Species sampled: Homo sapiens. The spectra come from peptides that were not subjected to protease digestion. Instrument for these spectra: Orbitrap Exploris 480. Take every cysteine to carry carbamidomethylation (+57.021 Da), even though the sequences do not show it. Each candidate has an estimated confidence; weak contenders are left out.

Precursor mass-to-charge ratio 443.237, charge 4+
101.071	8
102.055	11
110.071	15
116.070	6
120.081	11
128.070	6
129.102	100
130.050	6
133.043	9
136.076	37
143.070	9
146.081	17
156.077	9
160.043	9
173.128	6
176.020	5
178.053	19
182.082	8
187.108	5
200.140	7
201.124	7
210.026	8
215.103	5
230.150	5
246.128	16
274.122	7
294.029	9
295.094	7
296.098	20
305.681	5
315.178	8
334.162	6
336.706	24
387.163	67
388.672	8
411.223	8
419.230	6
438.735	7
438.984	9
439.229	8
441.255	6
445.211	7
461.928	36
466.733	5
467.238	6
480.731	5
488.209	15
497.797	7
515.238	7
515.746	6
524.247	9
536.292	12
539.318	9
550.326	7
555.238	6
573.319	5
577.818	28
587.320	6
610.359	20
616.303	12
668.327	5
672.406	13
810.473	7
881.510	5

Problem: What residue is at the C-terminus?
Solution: Tyrosine (Y).

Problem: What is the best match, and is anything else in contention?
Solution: RDDTKCLASIAKKTY
Reliability: 99%
Close rivals: none

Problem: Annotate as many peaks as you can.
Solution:
y1: 182.082
y3: 411.223
y4: 539.318
y5: 610.359
y5^2: 305.681
y7: 810.473
y8: 881.510
y8^2: 441.255
y9^2: 497.797
y10^2: 577.818
y12^3: 461.928
b3: 387.163
b4: 488.209
b5: 616.303
b6^2: 388.672
b7^2: 445.211
b8^2: 480.731
b9^2: 524.247
b9-18^2: 515.238
prec-18^4: 438.735
prec-17^4: 438.984
internal SI-28: 173.128
internal AK: 200.140
internal SI: 201.124
internal TK: 230.150
internal CL-28: 246.128
internal CL: 274.122
immonium C(cam): 133.043
immonium Y: 136.076

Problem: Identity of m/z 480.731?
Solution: For m/z 480.731, the assignment is b8^2: the first 8 residues (RDDTKCLA), charge 2+.